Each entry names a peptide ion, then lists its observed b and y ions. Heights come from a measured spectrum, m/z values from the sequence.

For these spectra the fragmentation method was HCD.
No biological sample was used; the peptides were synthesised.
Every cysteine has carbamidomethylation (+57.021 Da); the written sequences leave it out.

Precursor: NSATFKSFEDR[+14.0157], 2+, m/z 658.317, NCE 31
189.135;0.31[y1] 202.082;0.41[b2] 273.119;0.28[b3] 304.162;0.26[y2] 374.167;0.19[b4]
398.203;0.08[y6^2] 433.204;0.05[y3] 471.738;0.10[y7^2] 521.235;0.02[b5] 522.261;0.26[y8^2]
557.780;0.36[y9^2] 580.273;0.19[y4] 601.296;0.32[y10^2] 667.305;1.00[y5] 736.362;0.04[b7]
795.400;0.60[y6] 942.468;0.60[y7] 1012.473;0.05[b9] 1043.516;0.57[y8] 1114.553;0.21[y9]
1127.500;0.06[b10] 1201.585;0.02[y10]

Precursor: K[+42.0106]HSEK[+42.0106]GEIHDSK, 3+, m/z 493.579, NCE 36
147.113;0.17[y1] 234.145;0.62[y2] 243.619;0.12[y4^2] 300.161;0.11[y5^2] 308.172;1.00[b2]
347.680;0.06[b5^2] 349.172;0.25[y3] 376.190;0.02[b6^2] 393.193;0.01[y7^2] 395.204;0.12[b3]
440.712;0.02[b7^2] 478.246;0.05[y8^2] 486.231;0.49[y4] 524.246;0.20[b4] 565.783;0.02[b9^2]
586.283;0.04[y10^2] 599.315;0.23[y5] 623.297;0.13[b10^2] 654.813;0.07[y11^2] 666.813;0.02[b11^2]
694.352;0.10[b5] 728.357;0.03[y6] 751.373;0.19[b6] 785.379;0.24[y7] 880.416;0.27[b7]
955.484;0.07[y8] 993.500;0.14[b8]

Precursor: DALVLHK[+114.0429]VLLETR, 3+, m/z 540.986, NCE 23
175.119;0.01[y1] 187.071;0.32[b2] 259.650;0.02[y4^2] 276.167;0.10[y2] 300.155;0.38[b3]
316.192;0.06[y5^2] 399.224;0.17[b4] 405.209;0.17[y3] 446.256;0.03[b7^2] 486.795;0.06[y7^2]
495.790;0.28[b8^2] 512.308;0.03[b5] 518.293;0.46[y4] 552.332;0.29[b9^2] 555.325;0.17[y8^2]
608.874;0.09[b10^2] 611.867;0.73[y9^2] 631.377;0.51[y5] 649.367;0.02[b6] 661.401;1.00[y10^2]
673.396;0.04[b11^2] 717.943;0.77[y11^2] 730.446;0.03[y6] 753.462;0.01[y12^2] 891.505;0.01[b7]
972.584;0.01[y7] 990.573;0.04[b8]

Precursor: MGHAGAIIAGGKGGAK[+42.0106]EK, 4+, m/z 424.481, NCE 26
147.113;0.03[y1] 276.155;0.02[y2] 315.510;0.02[y10^3] 326.128;0.02[b3] 353.205;0.03[y11^3]
380.222;0.04[y7^2] 397.165;0.02[b4] 408.732;0.07[y8^2] 437.243;0.46[y9^2] 454.187;0.02[b5]
472.762;1.00[y10^2] 521.958;0.03[y17^3] 525.224;0.26[b6] 529.304;0.25[y11^2] 574.320;0.03[y5]
631.341;0.19[y6] 638.308;0.41[b7] 751.392;0.05[b8] 873.479;0.03[y9]

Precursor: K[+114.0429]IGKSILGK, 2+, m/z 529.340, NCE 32
147.113;0.42[y1] 204.134;0.76[y2] 317.218;0.31[y3] 356.229;0.24[b2] 413.251;0.08[b3]
430.302;0.04[y4] 517.334;0.12[y5] 541.346;0.05[b4] 628.378;0.07[b5] 702.451;1.00[y7]
741.462;0.16[b6] 815.535;0.25[y8] 854.546;0.29[b7] 911.567;0.11[b8]

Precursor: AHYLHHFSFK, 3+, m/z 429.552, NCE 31
147.113;0.45[y1] 209.103;1.00[b2] 294.181;0.24[y2] 311.658;0.02[b5^2] 333.174;0.48[y5^2]
372.167;0.57[b3] 380.188;0.14[b6^2] 381.213;0.25[y3] 401.703;0.33[y6^2] 453.722;0.06[b7^2]
458.245;0.15[y7^2] 485.251;0.16[b4] 497.238;0.06[b8^2] 528.282;0.48[y4] 539.777;0.33[y8^2]
608.307;0.07[y9^2] 622.310;0.20[b5] 665.341;0.37[y5] 759.369;0.05[b6] 802.399;0.18[y6]
915.484;0.06[y7] 1078.547;0.02[y8]

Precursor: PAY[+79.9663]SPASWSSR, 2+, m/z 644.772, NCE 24
169.097;0.40[b2] 175.119;0.11[y1] 262.151;0.09[y2] 349.183;0.27[y3] 395.696;0.03[y7^2]
412.127;0.52[b3] 499.159;0.65[b4] 535.262;0.18[y4] 596.245;0.26[y10^2] 622.294;0.33[y5]
667.249;0.21[b6] 693.331;0.08[y6] 754.281;0.07[b7] 790.384;1.00[y7] 877.416;0.57[y8]
940.360;0.06[b8] 1027.392;0.02[b9] 1120.446;0.74[y9] 1191.483;0.32[y10]